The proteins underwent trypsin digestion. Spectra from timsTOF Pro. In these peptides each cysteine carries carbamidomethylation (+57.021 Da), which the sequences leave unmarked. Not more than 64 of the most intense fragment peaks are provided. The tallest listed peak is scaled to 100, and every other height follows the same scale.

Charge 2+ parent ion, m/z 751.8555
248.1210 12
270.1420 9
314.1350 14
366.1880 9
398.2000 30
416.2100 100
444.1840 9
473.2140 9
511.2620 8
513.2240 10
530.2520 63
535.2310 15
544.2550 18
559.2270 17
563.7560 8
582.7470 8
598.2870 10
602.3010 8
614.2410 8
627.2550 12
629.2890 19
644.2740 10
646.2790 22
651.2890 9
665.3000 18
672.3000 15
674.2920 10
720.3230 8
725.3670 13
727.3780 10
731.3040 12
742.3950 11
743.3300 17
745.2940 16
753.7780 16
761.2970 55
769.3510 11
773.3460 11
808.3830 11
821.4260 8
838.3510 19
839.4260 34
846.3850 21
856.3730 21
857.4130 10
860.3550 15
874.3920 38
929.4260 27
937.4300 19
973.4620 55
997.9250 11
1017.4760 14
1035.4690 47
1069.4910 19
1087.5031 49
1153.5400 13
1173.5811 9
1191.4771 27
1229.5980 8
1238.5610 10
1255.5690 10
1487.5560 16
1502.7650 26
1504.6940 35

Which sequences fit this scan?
{"TTEWQDIVNPATQ": "99%"}

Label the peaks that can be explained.
248.1210 (y2), 270.1420 (int. PAT), 314.1350 (b3-H2O), 398.2000 (y4-H2O), 416.2100 (y4), 444.1840 (int. EWQ), 513.2240 (y5-NH3), 530.2520 (y5), 646.2790 (b5), 725.3670 (y7-NH3), 742.3950 (y7), 743.3300 (precursor-NH3++), 761.2970 (b6), 839.4260 (y8-H2O), 856.3730 (b7-H2O), 857.4130 (y8), 874.3920 (b7), 973.4620 (b8), 1069.4910 (b9-H2O), 1087.5031 (b9), 1153.5400 (y10-H2O), 1238.5610 (b11-NH3), 1255.5690 (b11)

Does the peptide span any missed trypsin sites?
No.

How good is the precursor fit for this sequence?
The mass error is -5.6 ppm, as the calculated m/z is 751.8597.

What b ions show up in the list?
b5, b6, b7, b8, b9 and b11.

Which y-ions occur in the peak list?
y2, y4, y5, y7 and y8.